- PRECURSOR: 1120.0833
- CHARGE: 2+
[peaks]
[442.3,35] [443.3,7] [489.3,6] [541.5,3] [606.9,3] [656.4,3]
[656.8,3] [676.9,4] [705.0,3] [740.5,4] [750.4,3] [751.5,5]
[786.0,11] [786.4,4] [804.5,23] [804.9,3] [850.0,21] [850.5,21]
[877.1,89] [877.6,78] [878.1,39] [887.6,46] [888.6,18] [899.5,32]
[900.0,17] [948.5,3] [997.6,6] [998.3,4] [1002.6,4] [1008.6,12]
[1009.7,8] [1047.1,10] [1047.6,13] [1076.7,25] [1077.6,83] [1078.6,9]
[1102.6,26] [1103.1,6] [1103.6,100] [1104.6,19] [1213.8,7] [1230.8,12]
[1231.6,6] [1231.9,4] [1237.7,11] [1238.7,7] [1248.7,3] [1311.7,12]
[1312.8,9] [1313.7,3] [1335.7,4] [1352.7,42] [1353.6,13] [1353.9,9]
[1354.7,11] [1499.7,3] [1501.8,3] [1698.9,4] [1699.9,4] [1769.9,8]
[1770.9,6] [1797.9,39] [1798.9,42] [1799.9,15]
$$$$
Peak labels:
* 442.3 = y(4)
* 541.5 = y(5)
* 740.5 = y(7)
* 887.6 = y(8)
* 1002.6 = y(9)
* 1248.7 = y(11)
* 877.1 = y(15)²⁺
* 1076.7 = y(19)²⁺
* 877.6 = b(8)
* 1237.7 = b(11)
* 1352.7 = b(12)
* 676.9 = b(12)²⁺
* 1499.7 = b(13)
* 786.0 = b(14)²⁺
* 1698.9 = b(15)
* 850.0 = b(15)²⁺
* 1797.9 = b(16)
* 899.5 = b(16)²⁺
* 997.6 = b(18)²⁺
* 1047.1 = b(19)²⁺
* 1230.8 = y(11)-H2O
* 1501.8 = y(13)-NH3
* 1335.7 = b(12)-NH3
* 1769.9 = a(16)
* 443.3 = y(4) M+1
* 888.6 = y(8) M+1
* 1231.6 = y(11)-H2O M+1
* 1238.7 = b(11) M+1
* 1353.6 = b(12) M+1
* 1699.9 = b(15) M+1
* 1798.9 = b(16) M+1
Candidates:
  SNLGDPHRNFVDFAQVPVVK: 99%
Modified residues: none | Molecular formula: C101H155N29O29 | Monoisotopic mass: 2238.1546 Da | Explained intensity: 55% | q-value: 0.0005 | Protein match: 3-deoxy-7-phosphoheptulonate synthase (BAE27_08060, A0A1E7YMM4)

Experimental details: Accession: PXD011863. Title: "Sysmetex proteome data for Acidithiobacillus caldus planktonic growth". Sample origin: Acidithiobacillus caldus. Sample conditions: material: planktonic cells. The peptides result from digestion with trypsin. Run on LTQ Orbitrap Elite. Expect fragment mass errors of up to 0.5 m/z.